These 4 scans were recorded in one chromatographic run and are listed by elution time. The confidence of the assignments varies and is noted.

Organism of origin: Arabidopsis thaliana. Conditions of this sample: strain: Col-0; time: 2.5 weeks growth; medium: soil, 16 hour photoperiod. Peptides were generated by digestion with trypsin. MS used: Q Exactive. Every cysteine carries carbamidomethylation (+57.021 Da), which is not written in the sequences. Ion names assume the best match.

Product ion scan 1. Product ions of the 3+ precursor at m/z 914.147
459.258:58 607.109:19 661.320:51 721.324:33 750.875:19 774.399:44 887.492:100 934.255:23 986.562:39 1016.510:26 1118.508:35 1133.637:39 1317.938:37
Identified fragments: 459.258 is y5, 661.320 is y7 +SD, 774.399 is y8 +I, 887.492 is y9 +L, 986.562 is y10 +V, 1133.637 is y11 +F
Rank 1: ALAGTSVFTVSNTNNEFVLISDPTGGK with an M+1 precursor
Conf.: 50%

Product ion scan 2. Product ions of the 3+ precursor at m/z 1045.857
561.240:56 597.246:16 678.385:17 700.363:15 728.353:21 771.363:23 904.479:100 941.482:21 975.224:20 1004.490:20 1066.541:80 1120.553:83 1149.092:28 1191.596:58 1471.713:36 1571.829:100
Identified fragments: 678.385 is y6, 904.479 is y8 +PE, 1120.553 is y10 +TD, 1191.596 is y11 +A, 1571.829 is y15, 1066.541 is y21^2, 728.353 is b7, 1004.490 is b9 +LY, 597.246 is b6-H2O
Rank 1: LGEAEDLLYPGGSFDPLGLATDPEAFAELK
Conf.: 60%

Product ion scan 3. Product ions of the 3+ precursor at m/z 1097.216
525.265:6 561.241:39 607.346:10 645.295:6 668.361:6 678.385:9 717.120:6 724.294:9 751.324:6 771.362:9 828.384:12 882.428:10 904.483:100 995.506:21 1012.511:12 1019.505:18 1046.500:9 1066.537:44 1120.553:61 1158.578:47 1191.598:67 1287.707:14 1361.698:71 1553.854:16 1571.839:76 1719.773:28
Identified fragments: 607.346 is y5, 678.385 is y6 +A, 904.483 is y8 +PE, 1019.505 is y9 +D, 1120.553 is y10 +T, 1191.598 is y11 +A, 1361.698 is y13 +GL, 1571.839 is y15 +PL, 1066.537 is y21^2, 525.265 is b6, 882.428 is b9 +EDL, 995.506 is b10 +L, 1158.578 is b11 +Y, 751.324 is b8-H2O, 645.295 is internal PEAFAE
Rank 1: GPLGEAEDLLYPGGSFDPLGLATDPEAFAELK
Conf.: 90%
Calculated monoisotopic mass: 3288.6078 Da

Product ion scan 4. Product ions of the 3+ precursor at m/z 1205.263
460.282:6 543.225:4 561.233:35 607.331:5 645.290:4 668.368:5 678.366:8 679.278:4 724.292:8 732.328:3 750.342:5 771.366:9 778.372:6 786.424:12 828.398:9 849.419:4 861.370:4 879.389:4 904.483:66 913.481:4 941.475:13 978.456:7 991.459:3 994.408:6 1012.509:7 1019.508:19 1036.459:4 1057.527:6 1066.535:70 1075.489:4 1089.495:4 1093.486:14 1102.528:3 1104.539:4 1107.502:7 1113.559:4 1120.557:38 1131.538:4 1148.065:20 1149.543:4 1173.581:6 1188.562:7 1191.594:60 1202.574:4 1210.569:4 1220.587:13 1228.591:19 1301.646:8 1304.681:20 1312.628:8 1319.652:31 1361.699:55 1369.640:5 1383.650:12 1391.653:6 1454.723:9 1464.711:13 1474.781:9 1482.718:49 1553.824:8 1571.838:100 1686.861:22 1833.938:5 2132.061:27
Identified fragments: 460.282 is y4, 904.483 is y8, 1019.508 is y9 +D, 1120.557 is y10 +T, 1191.594 is y11 +A, 1304.681 is y12 +L, 1361.699 is y13 +G, 1474.781 is y14 +L, 1571.838 is y15 +P, 786.424 is y15^2, 1686.861 is y16 +D, 1833.938 is y17 +F, 2132.061 is y21, 1066.535 is y21^2, 1148.065 is y22^2 +Y, 778.372 is b9, 849.419 is b10 +A, 978.456 is b11 +E, 1093.486 is b12 +D, 1319.652 is b14 +LL, 1482.718 is b15 +Y, 1173.581 is y11-H2O, 1553.824 is y15-H2O, 1057.527 is y21-H2O^2, 1188.562 is b13-H2O, 1301.646 is b14-H2O, 1464.711 is b15-H2O, 1454.723 is a15, 561.233 is internal PGGSFD, 645.290 is internal PEAFAE
Rank 1: VAGD[Dehydrated]GPLGEAEDLLYPGGSFDPLGLATDPEAFAELK
Conf.: 25%
Alternative assignments: VAGDGPLGE[Dehydrated]AEDLLYPGGSFDPLGLATDPEAFAELK, probability 5%
Positional isomers that this scan does not fully resolve.